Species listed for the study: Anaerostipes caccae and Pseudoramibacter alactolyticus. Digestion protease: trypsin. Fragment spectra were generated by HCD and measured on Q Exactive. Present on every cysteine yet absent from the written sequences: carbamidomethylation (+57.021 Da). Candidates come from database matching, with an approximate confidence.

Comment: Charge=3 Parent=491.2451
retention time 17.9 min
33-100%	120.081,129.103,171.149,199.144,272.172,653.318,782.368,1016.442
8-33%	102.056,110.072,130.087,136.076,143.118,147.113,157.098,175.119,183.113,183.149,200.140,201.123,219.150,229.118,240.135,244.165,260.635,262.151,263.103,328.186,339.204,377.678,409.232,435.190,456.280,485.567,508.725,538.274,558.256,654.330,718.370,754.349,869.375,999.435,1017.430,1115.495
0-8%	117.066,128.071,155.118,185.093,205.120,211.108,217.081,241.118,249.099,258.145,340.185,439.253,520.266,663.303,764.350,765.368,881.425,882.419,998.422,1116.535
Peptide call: KEVVFDTDEHPR
Est. probability: 0.99
Mods: none; Molecular formula: C64H98N18O22; Mass error: +2.1 ppm; Intensity explained: 61%; Bond coverage: 9 of 11; Protein: Acetyl-CoA acetyltransferase (HMP0721_1667, E6MHW2); Species: Pseudoramibacter alactolyticus; Observed mass: 1470.713 Da
Annotated peaks: 175.119 y1 | 272.172 y2 | 409.232 y3 | 205.120 y3^2+ | 538.274 y4 | 754.349 y6 | 377.678 y6^2+ | 869.375 y7 | 435.190 y7^2+ | 1016.442 y8 | 508.725 y8^2+ | 558.256 y9^2+ | 258.145 b2 | 456.280 b4 | 718.370 b6 | 520.266 y4-H2O | 260.635 y4-H2O^2+ | 998.422 y8-H2O | 663.303 y11-H2O^2+ | 240.135 b2-H2O | 241.118 b2-NH3 | 339.204 b3-H2O | 340.185 b3-NH3 | 439.253 b4-NH3 | 485.567 parent-NH3^3+ | 171.149 int. VV-CO | 199.144 int. VV | 201.123 int. EV-CO | 211.108 int. EV-H2O | 217.081 int. DT | 229.118 int. EV | 263.103 int. FD | 328.186 int. EVV | 102.056 imm E | 110.072 imm H | 120.081 imm F